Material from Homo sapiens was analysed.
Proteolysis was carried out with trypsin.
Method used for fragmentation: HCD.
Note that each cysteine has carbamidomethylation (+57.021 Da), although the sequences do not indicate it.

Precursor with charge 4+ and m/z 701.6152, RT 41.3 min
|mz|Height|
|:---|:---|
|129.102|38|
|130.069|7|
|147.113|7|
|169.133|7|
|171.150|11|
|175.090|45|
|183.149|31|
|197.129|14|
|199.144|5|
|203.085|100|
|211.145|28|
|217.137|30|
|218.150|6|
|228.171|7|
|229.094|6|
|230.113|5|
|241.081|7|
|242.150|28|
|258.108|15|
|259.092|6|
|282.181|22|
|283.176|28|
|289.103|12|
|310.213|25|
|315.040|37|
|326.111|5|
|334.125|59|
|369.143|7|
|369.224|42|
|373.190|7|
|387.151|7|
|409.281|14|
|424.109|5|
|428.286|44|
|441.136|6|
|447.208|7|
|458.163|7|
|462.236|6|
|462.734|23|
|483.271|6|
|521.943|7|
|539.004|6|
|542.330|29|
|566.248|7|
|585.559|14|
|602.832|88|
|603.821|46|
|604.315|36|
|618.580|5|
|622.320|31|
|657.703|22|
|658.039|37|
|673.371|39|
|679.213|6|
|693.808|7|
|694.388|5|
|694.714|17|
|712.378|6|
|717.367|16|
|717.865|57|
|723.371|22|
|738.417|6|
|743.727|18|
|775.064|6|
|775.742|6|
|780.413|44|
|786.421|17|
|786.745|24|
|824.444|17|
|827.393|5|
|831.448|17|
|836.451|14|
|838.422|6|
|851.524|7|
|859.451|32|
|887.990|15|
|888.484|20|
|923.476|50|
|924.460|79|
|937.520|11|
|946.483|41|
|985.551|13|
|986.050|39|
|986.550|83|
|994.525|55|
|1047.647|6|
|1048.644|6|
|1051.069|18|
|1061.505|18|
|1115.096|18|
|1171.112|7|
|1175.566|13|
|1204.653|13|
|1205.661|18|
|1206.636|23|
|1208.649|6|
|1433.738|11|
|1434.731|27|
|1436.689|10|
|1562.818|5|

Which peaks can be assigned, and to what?
369.224 -> y3; 483.271 -> y4; 712.378 -> y6; 827.393 -> y7; 924.460 -> y8; 462.734 -> y8 2+; 1206.636 -> y11; 603.821 -> y11 2+; 1434.731 -> y13; 717.865 -> y13 2+; 1562.818 -> y14; 831.448 -> y15 2+; 887.990 -> y16 2+; 937.520 -> y17 2+; 986.050 -> y18 2+; 657.703 -> y18 3+; 1115.096 -> y20 2+; 743.727 -> y20 3+; 786.421 -> y21 3+; 203.085 -> b2; 334.125 -> b3; 447.208 -> b4; 175.090 -> a2; 283.176 -> internal-PGK; 310.213 -> internal-PVI; 369.143 -> internal-QEE-H2O; 373.190 -> internal-MLQ; 387.151 -> internal-QEE; 409.281 -> internal-PVIV; 658.039 -> y18 3+ isotope; 888.484 -> y16 2+ isotope; 986.550 -> y18 2+ isotope

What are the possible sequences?
MAMLQEEPVIVKPMPGKPN(+0.98)TQNPPR - good; alternatively MAMLQEEPVIVKPMPGKPNTQ(+0.98)NPPR - speculative
Localization is not certain.

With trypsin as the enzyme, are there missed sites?
None present.

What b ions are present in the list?
b2, b3 and b4.

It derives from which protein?
Transport and Golgi organization protein 1 homolog (MIA3, Q5JRA6), residues 1633 to 1657.